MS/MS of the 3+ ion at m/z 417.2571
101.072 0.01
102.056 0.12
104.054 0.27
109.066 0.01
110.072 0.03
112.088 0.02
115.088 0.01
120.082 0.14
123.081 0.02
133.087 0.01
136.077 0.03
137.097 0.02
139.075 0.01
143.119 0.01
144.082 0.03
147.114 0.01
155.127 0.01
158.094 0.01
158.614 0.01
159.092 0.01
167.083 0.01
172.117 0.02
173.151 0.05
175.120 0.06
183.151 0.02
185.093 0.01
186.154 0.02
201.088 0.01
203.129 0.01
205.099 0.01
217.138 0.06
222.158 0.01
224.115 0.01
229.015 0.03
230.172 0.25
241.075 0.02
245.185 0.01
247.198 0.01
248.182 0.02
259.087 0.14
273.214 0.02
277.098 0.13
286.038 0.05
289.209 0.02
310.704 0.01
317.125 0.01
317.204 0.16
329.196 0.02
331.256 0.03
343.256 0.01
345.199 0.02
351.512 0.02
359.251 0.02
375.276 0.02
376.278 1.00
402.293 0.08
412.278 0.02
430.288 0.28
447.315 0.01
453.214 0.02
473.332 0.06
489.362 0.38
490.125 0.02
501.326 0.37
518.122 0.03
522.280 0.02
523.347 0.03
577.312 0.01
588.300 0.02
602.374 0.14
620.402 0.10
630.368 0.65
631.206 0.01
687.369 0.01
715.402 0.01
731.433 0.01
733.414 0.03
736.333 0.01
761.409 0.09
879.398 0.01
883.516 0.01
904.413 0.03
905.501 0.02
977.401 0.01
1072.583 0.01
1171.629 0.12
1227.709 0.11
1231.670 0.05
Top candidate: [+229.1629]-SLAEMIK[+229.1629] [secure]
Modifications: a TMT 6/10/11-plex tag on the N-terminus and a TMT 6/10/11-plex tag on K7
Calculated mass: 1248.7517 Da
Intensity explained: 69%
Bond coverage: 6 of 6
Source protein: DNA-directed RNA polymerase subunit beta' (rpoC, Q0K607)
Location: 327-333
Order taken from the database: none
Fragment matches: imm E at 102.056; imm M at 104.054; int(AE) at 201.088; tag ion at 230.172; y2++ at 245.185; a1 at 289.209; y3++ at 310.704; b1 at 317.204; y1-NH3 at 359.251; y1 at 376.278; a2 at 402.293; b2-H2O at 412.278; b2 at 430.288; a3 at 473.332; y2 at 489.362; b3 at 501.326; a4 at 602.374; y3 at 620.402; b4 at 630.368; y4-H2O at 731.433; a5 at 733.414; b5 at 761.409

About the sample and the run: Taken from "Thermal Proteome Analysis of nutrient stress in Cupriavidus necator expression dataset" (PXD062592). The specimen is from Cupriavidus necator H16. Sample conditions: strain: H16; material: cells. The enzyme used for digestion was trypsin. Source instrument: Q Exactive. Peaks come from MaxQuant's processed lists, in which most multiply charged fragments are given as 1+.